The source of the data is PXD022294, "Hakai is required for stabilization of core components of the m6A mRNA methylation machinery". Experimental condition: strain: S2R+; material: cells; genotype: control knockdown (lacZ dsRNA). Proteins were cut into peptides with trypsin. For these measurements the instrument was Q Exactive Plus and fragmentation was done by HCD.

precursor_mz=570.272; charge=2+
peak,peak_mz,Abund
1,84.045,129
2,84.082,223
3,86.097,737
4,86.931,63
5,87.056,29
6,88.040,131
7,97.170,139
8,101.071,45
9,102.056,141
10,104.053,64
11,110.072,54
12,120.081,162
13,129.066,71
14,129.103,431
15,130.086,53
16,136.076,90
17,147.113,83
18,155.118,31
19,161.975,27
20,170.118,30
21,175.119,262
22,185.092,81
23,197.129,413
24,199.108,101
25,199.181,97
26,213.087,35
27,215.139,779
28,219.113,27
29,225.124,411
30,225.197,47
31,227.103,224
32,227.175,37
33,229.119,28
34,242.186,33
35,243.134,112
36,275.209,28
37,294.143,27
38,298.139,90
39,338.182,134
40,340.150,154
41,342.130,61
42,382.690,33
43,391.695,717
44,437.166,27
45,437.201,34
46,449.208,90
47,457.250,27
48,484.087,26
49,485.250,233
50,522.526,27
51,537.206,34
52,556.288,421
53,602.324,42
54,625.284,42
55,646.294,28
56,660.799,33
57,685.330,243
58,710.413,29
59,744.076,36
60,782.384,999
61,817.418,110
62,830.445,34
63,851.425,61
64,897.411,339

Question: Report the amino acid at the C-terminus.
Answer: R, arginine.

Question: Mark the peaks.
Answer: {"175.119": "y1+ +R", "338.182": "y2+ +Y", "485.250": "y3+ +F", "556.288": "y4+ +A", "685.330": "y5+ +E", "782.384": "y6+ +P", "391.695": "y6++", "897.411": "y7+ +D", "449.208": "y7++", "243.134": "b2+ +EI", "382.690": "y6-H2O++", "225.124": "b2-H2O+", "340.150": "b3-H2O+", "437.201": "b4-H2O+", "102.056": "a1+", "215.139": "a2+", "185.092": "int. DP-CO", "199.108": "int. PE-CO", "213.087": "int. DP", "219.113": "int. AF", "227.103": "int. PE", "229.119": "int. ID", "298.139": "int. PEA", "342.130": "int. DPE", "84.045": "Imm-E-H2O", "86.097": "Imm-L/I", "88.040": "Imm-D", "120.081": "Imm-F", "136.076": "Imm-Y"}

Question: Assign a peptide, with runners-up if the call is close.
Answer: EIDPEAFYR [confident, 99%]